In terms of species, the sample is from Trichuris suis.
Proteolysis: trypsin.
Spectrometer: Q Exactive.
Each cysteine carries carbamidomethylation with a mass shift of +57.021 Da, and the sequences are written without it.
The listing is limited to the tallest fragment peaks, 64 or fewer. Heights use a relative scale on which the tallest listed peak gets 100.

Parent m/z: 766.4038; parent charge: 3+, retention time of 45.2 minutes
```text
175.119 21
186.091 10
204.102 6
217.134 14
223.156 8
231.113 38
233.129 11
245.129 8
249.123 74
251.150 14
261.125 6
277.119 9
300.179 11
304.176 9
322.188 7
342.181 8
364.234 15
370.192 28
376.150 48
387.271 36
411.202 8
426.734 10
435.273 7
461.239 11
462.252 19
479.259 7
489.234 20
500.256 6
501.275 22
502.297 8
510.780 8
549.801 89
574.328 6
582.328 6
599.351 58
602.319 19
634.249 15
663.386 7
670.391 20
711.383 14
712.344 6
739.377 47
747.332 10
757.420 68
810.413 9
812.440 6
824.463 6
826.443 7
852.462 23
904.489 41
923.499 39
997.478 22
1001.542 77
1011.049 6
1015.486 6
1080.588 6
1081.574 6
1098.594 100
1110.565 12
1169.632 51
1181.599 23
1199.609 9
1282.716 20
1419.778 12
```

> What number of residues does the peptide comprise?
Peptide length = 20 residues.

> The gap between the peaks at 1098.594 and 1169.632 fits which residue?
A gap of 71.038 fits alanine (A), residue mass 71.037.

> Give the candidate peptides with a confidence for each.
EFPYDILHIAPPFSAPDVLR
Estimated confidence: 0.99
Other contenders: -

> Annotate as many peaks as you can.
- y10, 1098.594
- y10++, 549.801
- y9, 1001.542
- a2, 249.123
- y7, 757.420
- y5, 599.351
- y11, 1169.632
- internal-PYD, 376.150
- internal-PYDILH, 739.377
- y8, 904.489
- y3, 387.271
- b10-H2O, 1181.599
- b8-H2O, 997.478
- y9++, 501.275
- y1, 175.119
- internal-PYDI, 489.234
- y12, 1282.716
- y6, 670.391
- internal-PYDIL, 602.319
- b5-H2O, 634.249
- internal-ILH, 364.234
- internal-FP-CO, 217.134
- internal-LH, 251.150
- y13, 1419.778
- b9-H2O, 1110.565
- y5++, 300.179
- internal-PY-CO, 233.129
- b6-H2O, 747.332
- b2, 277.119
- b10, 1199.609
- y4, 502.297
- internal-LH-CO, 223.156
- internal-FP, 245.129
- internal-PPF, 342.181
- internal-HIA, 322.188
- internal-DILH, 479.259
- internal-LHIA, 435.273
- y18++, 1011.049
- b8, 1015.486
- y10-H2O, 1080.588
- y10-NH3, 1081.574
- internal-PY, 261.125
- y5-NH3, 582.328

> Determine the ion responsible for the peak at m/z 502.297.
The peak at m/z 502.297 is the ion y4, which here means the last 4 residues (DVLR), charge 1+.

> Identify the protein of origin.
Sulfide:quinone oxidoreductase, mitochondrial (M514_10751, A0A085MTY7), residues 323 to 342; number of other genes with the same peptide: 1.

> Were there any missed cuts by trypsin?
None were missed.

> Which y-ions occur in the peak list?
y1, y3, y4, y5, y6, y7, y8, y9, y10, y11, y12, y13 and y18.